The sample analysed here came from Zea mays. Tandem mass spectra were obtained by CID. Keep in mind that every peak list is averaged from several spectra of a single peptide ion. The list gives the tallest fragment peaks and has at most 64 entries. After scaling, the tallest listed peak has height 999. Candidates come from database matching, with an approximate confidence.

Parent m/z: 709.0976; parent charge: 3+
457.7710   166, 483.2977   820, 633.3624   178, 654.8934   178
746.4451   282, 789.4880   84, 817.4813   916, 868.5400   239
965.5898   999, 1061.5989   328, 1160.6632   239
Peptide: RYVITIAPFVPPIVVEIAK (90%)
Chemical formula: C104H169N23O24; Theoretical neutral mass: 2124.2711 Da; Bond coverage: 7 of 18; Order taken from the database: R1-T5, P12-K19
Fragment annotation:
457.7710: b8++
483.2977: y9++
633.3624: b5
654.8934: y12++
746.4451: b6
789.4880: a7
817.4813: b7
868.5400: y8
965.5898: y9
1061.5989: b9
1160.6632: b10